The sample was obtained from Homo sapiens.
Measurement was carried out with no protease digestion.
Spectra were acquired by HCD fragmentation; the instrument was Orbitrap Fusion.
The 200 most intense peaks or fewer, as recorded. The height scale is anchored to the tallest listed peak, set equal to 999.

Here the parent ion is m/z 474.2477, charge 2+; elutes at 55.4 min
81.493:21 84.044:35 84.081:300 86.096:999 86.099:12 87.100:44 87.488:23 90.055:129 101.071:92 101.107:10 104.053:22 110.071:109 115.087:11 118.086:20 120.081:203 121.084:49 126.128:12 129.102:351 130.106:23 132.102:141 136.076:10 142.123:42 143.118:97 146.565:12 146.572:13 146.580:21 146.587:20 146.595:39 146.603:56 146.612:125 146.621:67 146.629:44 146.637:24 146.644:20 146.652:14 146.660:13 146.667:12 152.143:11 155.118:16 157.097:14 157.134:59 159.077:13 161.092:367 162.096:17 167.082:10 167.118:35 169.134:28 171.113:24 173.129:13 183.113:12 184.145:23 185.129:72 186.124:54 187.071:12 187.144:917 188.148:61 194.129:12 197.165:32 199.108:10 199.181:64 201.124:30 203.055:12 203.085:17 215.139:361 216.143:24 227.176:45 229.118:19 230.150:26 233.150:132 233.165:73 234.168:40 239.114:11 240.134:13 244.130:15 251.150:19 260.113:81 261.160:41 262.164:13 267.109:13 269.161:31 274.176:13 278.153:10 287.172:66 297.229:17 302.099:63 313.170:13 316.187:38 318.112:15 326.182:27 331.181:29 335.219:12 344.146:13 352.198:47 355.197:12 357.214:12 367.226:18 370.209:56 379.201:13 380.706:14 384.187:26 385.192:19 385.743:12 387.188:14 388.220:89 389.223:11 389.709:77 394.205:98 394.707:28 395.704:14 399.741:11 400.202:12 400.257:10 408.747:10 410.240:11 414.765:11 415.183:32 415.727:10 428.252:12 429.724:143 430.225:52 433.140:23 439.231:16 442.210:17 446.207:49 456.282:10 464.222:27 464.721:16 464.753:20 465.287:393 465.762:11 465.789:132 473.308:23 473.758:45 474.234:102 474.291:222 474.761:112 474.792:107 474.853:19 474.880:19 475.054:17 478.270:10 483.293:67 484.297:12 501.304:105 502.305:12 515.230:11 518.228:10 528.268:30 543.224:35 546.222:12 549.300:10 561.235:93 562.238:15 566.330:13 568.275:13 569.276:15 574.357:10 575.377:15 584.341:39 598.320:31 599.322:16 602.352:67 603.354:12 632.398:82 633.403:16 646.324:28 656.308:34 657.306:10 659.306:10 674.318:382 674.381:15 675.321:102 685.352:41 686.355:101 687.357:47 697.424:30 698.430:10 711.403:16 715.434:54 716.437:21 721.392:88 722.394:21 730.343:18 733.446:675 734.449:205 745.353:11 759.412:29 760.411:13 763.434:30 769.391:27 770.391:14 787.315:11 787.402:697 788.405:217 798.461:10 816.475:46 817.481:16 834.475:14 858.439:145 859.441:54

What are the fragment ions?
84.081 immonium K-NH3
86.096 immonium L/I
87.100 immonium L/I iso1
90.055 y1
101.107 a1
104.053 immonium M
161.092 y2
162.096 y2 iso1
274.176 y3
302.099 ADD internal
313.170 b3-H2O
318.112 MAD internal
331.181 b3
344.146 DDL internal
394.205 b7++
394.707 b7++ iso1
415.183 ADDL internal
429.724 b8++
430.225 b8++ iso1
433.140 MADD internal
446.207 b4
543.224 b5-H2O
561.235 b5
562.238 b5 iso1
646.324 a6
656.308 b6-H2O
657.306 b6-H2O iso1
674.318 b6
675.321 b6 iso1
759.412 a7
760.411 a7 iso1
769.391 b7-H2O
770.391 b7-H2O iso1
787.402 b7
788.405 b7 iso1
858.439 b8
859.441 b8 iso1

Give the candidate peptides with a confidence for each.
KMADDLLAA
How sure: 99%

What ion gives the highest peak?
The peak at m/z 86.096 comes from immonium L/I, that is, the immonium ion of leucine or isoleucine.